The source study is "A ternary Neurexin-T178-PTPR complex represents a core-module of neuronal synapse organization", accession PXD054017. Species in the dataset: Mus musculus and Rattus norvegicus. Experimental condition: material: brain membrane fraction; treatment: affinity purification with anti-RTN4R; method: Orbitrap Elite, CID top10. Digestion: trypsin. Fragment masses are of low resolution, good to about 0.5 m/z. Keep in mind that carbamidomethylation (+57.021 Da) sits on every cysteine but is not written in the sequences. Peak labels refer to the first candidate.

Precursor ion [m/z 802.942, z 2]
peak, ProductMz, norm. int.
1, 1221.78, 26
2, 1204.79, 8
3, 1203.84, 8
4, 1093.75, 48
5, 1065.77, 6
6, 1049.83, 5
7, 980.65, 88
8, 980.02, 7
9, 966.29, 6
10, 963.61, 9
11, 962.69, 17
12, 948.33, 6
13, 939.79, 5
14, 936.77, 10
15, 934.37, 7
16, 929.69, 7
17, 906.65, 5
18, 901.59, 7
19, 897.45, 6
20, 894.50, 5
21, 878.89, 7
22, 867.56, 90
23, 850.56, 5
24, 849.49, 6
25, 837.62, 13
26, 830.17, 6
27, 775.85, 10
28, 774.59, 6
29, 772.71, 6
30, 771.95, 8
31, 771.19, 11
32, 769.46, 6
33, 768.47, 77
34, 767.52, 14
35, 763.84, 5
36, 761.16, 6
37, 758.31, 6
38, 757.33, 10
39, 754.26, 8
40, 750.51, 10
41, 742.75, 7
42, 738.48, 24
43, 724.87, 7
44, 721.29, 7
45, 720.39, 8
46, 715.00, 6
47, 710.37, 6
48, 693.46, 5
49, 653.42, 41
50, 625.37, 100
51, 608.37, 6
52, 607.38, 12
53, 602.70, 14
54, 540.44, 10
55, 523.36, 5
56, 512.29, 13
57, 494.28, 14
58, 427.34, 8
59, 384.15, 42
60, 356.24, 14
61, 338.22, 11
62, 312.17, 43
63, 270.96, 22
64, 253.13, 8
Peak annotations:
- 312.17: y2+ +HR
- 427.34: y3+ +D
- 540.44: y4+ +L
- 653.42: y5+ +L
- 768.47: y6+ +D
- 867.56: y7+ +V
- 980.65: y8+ +L
- 1093.75: y9+ +L
- 1221.78: y10+ +Q
- 384.15: b4+
- 512.29: b5+ +Q
- 625.37: b6+ +L
- 738.48: b7+ +L
- 837.62: b8+ +V
- 1065.77: b10+ +DL
- 523.36: y4-NH3+
- 750.51: y6-H2O+
- 849.49: y7-H2O+
- 962.69: y8-H2O+
- 1203.84: y10-H2O+
- 1204.79: y10-NH3+
- 253.13: b3-H2O+
- 494.28: b5-H2O+
- 607.38: b6-H2O+
- 720.39: b7-H2O+
- 356.24: a4+
- 769.46: y6+ isotope
Likeliest peptide: [+27.9949]-QGGIQLLVDLLDHR (85%)
Mods: formylation on the N-terminus
Formula: C70H117N21O22
Monoisotopic mass: 1603.8682 Da
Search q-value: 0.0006